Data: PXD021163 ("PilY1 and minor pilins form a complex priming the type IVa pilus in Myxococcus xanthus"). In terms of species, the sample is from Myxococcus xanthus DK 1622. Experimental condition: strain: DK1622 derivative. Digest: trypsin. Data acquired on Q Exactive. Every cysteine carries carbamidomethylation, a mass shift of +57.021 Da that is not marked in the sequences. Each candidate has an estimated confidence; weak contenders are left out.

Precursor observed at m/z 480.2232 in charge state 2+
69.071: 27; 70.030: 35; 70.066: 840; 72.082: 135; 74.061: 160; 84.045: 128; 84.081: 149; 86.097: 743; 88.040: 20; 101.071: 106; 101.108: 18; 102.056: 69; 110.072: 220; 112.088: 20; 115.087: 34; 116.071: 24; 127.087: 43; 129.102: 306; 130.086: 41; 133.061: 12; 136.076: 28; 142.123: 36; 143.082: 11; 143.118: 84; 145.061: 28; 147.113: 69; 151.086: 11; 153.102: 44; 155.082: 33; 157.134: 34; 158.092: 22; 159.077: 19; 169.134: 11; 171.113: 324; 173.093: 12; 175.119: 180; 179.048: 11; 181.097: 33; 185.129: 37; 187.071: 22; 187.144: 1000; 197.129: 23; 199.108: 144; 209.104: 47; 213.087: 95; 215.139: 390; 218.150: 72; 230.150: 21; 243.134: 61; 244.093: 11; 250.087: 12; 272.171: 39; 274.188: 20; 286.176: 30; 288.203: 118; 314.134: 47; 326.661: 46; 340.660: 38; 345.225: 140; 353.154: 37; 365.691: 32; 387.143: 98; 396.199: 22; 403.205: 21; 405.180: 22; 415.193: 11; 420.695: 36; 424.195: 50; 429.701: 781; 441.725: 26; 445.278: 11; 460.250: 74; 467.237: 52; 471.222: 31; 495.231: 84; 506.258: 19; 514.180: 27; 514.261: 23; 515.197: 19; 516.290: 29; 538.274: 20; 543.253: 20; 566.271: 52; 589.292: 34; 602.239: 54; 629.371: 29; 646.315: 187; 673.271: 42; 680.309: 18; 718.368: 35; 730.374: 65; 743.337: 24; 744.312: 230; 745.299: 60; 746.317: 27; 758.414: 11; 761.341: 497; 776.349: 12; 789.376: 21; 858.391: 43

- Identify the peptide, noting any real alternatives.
  TPN(+0.98)GEDAVR (very strong, 99%)

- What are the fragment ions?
  70.066 [immonium P] | 72.082 [immonium V] | 74.061 [a1] | 84.045 [immonium E-H2O] | 88.040 [immonium D] | 102.056 [immonium E] | 112.088 [immonium R-NH3] | 158.092 [y1-NH3] | 159.077 [internal GE-CO] | 171.113 [a2] | 175.119 [y1] | 181.097 [b2-H2O] | 187.071 [internal GE] | 199.108 [b2] | 213.087 [internal PN(+0.98)] | 274.188 [y2] | 314.134 [b3] | 345.225 [y3] | 420.695 [y8-H2O++] | 429.701 [y8++] | 460.250 [y4] | 471.222 [p-H2O++] | 514.180 [internal PN(+0.98)GED] | 589.292 [y5] | 646.315 [y6] | 743.337 [y7-H2O] | 744.312 [y7-NH3] | 761.341 [y7] | 858.391 [y8]

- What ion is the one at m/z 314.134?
  m/z 314.134 is b3: the first 3 residues (TPN), charge 1+.

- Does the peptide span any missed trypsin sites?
  No, none.